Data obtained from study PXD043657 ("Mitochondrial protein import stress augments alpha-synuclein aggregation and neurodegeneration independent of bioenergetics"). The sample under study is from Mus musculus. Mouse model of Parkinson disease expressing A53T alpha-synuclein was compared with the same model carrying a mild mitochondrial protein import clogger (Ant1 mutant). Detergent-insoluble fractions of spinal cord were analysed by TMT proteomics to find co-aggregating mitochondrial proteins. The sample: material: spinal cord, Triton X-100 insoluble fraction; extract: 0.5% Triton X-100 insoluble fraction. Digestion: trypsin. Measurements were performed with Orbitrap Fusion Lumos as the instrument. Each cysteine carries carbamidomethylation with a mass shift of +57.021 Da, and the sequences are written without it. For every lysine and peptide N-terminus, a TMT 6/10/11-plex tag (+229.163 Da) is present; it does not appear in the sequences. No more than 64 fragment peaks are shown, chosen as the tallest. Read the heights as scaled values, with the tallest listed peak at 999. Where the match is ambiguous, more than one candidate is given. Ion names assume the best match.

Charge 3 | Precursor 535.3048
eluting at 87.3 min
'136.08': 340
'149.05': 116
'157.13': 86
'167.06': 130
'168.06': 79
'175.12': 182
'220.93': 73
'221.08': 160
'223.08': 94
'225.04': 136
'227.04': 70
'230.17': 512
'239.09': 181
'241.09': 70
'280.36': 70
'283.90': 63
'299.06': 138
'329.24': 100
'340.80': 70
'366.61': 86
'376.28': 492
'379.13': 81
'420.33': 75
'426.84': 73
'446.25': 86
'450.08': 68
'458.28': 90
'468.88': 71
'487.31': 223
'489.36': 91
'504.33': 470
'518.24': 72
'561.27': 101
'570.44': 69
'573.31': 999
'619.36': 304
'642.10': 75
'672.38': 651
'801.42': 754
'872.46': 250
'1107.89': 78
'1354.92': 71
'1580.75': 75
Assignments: 376.28: y1 +K, 504.33: y2 +Q, 619.36: y3 +D, 329.24: b1 +V, 458.28: b2 +E, 573.31: b3 +D, 672.38: b4 +V, 801.42: b5 +E, 872.46: b6 +A, 487.31: y2-NH3, 230.17: intact tag
Best match: VEDVEALDQK (confidence 0.99)
Intensity explained: 60% | From protein: Glycogen phosphorylase, brain form (Pygb, Q8CI94) | Protein positions: 716-725 | Neutral mass: 1602.893 Da | Order not fixed by the main ion series: none